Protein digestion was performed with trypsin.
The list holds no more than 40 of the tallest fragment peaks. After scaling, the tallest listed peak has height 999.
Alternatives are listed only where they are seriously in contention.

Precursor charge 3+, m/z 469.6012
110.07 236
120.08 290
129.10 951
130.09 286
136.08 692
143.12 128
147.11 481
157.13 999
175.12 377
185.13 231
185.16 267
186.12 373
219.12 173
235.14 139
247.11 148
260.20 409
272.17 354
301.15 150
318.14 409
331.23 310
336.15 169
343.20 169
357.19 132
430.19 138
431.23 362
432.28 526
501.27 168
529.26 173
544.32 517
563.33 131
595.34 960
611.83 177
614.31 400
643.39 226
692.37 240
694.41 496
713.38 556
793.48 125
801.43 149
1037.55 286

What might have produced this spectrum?
ALGKDEVVYTAIK
Reliability: 99%
Other contenders: none found

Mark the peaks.
147.11 [y1], 260.20 [y2], 331.23 [y3], 432.28 [y4], 595.34 [y5], 694.41 [y6], 793.48 [y7], 1037.55 [y9], 611.83 [y11(2+)], 185.13 [b2], 614.31 [b6], 713.38 [b7], 129.10 [y1-H2O], 130.09 [y1-NH3], 157.13 [a2], 186.12 [GK internal], 301.15 [GKD internal], 318.14 [YTA-H2O internal], 336.15 [YTA internal], 430.19 [GKDE internal], 136.08 [imm Y]

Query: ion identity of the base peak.
What appears at m/z 157.13 is a2, namely the first 2 residues (AL), charge 1+, minus CO.

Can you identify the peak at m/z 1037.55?
Assignment for m/z 1037.55: y9, i.e. the last 9 residues (DEVVYTAIK), charge 1+.

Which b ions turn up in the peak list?
b2, b6 and b7.